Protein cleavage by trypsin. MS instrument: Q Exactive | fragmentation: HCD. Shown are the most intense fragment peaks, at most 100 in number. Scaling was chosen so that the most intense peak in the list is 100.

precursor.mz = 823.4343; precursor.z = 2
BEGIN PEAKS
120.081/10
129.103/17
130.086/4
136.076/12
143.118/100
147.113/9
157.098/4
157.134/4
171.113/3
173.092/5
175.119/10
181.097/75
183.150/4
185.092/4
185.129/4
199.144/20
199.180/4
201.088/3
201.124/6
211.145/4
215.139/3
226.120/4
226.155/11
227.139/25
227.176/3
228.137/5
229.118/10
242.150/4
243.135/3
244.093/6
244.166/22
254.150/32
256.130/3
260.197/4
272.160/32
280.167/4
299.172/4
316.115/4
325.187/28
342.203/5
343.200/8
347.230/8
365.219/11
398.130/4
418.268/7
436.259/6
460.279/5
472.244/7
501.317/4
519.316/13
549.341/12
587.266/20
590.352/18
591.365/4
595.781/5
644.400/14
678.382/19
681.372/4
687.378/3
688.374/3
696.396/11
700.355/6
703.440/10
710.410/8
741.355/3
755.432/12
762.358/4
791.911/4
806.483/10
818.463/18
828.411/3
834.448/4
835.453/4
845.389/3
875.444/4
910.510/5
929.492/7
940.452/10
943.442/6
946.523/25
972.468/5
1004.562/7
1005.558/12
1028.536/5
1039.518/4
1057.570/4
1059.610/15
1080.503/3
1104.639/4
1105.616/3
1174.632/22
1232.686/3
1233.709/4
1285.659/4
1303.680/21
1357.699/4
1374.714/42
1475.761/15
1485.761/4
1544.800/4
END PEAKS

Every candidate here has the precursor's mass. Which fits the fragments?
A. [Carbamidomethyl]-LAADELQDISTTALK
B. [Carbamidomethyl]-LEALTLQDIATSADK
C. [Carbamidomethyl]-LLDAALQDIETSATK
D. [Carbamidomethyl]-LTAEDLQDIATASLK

Answer: D
Matched b and y ions: 5 for A, 3 for B, 3 for C and 22 for D.

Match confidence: good
Identified fragments: 147.11 = y1; 260.20 = y2; 347.23 = y3; 418.27 = y4; 519.32 = y5; 590.35 = y6; 703.44 = y7; 818.46 = y8; 946.52 = y9; 1059.61 = y10; 1174.63 = y11; 1303.68 = y12; 1374.71 = y13; 1475.76 = y14; 171.11 = b1; 272.16 = b2; 343.20 = b3; 472.24 = b4; 587.27 = b5; 700.36 = b6; 828.41 = b7; 943.44 = b8; 129.10 = y1-H2O; 130.09 = y1-NH3; 929.49 = y9-NH3; 1285.66 = y12-H2O; 1357.70 = y13-NH3; 254.15 = b2-H2O; 325.19 = b3-H2O; 143.12 = a1; 244.17 = a2; 157.13 = int. IA-CO; 173.09 = int. TA; 185.13 = int. IA; 201.09 = int. AE; 201.12 = int. SL; 229.12 = int. DL; 242.15 = int. LQ; 244.09 = int. QD; 316.12 = int. AED